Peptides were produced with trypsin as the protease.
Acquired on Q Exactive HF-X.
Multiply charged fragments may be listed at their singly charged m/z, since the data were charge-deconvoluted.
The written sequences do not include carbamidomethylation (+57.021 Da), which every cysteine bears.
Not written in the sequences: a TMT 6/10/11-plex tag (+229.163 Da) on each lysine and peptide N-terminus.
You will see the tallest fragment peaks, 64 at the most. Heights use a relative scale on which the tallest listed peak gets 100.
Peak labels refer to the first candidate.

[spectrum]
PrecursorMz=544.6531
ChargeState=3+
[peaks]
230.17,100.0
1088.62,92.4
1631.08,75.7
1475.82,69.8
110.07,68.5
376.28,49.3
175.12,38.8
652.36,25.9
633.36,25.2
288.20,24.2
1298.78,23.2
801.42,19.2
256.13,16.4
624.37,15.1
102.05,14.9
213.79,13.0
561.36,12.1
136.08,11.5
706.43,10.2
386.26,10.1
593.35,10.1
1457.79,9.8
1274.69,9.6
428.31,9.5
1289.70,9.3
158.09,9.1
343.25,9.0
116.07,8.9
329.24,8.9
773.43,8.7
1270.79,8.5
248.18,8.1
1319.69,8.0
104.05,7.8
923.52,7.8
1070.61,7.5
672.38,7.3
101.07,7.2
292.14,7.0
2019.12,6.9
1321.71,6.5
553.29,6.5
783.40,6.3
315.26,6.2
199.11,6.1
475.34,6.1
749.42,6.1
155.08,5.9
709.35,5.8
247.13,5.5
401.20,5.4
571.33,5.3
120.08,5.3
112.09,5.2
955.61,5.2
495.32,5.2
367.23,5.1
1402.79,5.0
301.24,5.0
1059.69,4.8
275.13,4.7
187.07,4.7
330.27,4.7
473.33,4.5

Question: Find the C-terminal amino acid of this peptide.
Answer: Lysine, symbol K.

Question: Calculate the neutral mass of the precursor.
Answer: First m/z − 1.00728, then × 3: 1630.937 Da.

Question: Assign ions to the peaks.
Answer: {"y1 +K": 376.28, "y3 +PC": 633.36, "y8": 1289.70, "b1 +L": 343.25, "b3 +YS": 593.35, "b4 +I": 706.43, "a1": 315.26, "immonium H": 110.07, "immonium R-NH3": 112.09, "immonium Y": 136.08, "tag ion": 230.17}

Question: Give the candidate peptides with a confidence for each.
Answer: LYSIHRPCK
Probability correct: 0.98

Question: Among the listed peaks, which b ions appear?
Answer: b1, b3 and b4.

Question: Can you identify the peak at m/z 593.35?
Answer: That peak, m/z 593.35, is b3: the first 3 residues (LYS), charge 1+.

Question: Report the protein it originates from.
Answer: Microfibrillar-associated protein 2 (MFAP2, P55001), residues 107 to 115.

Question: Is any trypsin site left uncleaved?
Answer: No missed sites.